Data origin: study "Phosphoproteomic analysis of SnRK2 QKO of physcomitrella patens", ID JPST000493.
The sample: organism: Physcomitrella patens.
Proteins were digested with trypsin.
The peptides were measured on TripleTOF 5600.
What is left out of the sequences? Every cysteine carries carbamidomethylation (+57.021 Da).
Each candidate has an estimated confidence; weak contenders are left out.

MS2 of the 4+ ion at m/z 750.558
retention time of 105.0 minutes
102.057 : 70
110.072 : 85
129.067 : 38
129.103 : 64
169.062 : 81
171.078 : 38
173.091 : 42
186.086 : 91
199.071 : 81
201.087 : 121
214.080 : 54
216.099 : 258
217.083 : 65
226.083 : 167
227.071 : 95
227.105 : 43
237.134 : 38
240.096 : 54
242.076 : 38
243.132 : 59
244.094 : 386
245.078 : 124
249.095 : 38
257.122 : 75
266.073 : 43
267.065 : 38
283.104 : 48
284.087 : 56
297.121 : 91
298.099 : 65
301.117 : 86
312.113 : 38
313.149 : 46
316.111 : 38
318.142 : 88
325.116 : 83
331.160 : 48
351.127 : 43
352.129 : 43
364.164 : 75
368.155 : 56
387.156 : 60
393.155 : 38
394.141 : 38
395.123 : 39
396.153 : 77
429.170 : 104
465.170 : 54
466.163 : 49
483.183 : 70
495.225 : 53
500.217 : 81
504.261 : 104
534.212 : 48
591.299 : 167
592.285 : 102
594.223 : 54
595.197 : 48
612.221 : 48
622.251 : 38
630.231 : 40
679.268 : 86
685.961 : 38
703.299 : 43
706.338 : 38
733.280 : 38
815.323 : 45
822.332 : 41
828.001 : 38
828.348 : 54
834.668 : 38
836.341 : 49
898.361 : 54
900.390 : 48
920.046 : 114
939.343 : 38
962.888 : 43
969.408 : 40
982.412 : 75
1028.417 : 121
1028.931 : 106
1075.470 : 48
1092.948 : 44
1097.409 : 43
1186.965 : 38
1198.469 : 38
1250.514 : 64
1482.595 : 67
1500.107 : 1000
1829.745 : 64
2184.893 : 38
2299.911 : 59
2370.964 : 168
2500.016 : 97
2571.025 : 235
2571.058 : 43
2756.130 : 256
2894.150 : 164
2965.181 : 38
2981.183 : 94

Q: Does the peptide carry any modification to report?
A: Yes, the peptide bears oxidation on M19.

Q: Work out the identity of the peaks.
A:
504.261: y4
591.299: y5 +S
706.338: y6 +D
982.412: y8 +M(ox)E
1097.409: y9 +D
1198.469: y10 +T
1829.745: y15
1028.417: y17 2+ +PE
685.961: y17 3+
2184.893: y18 +E
1092.948: y18 2+
2299.911: y19 +D
2370.964: y20 +A
2500.016: y21 +E
1250.514: y21 2+
2571.025: y22 +A
2756.130: y24 +GQ
244.094: b2 +NE
301.117: b3 +G
429.170: b4 +Q
500.217: b5 +A
815.323: b8 +EAD
243.132: y2-H2O
226.083: b2-H2O
227.071: b2-NH3
283.104: b3-H2O
284.087: b3-NH3
483.183: b5-NH3
612.221: b6-NH3
216.099: a2
1500.107: precursor 2+
331.160: internal DSK
364.164: internal PEH
368.155: internal EHT
396.153: internal EEH
495.225: internal EHVE
102.057: immonium E
110.072: immonium H

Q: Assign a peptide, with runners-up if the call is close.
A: NEGQAEADEPEHVEEHTDM(ox)EDSKDEL - secure, 99%

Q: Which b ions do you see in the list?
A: b2, b3, b4, b5 and b8.

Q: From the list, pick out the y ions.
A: y4, y5, y6, y8, y9, y10, y15, y17, y18, y19, y20, y21, y22 and y24.

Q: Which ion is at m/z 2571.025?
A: m/z 2571.025 is identified as y22, representing the last 22 residues (AEADEPEHVEEHTDMEDSKDEL), charge 1+.

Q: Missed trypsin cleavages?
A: 1 found, after K23.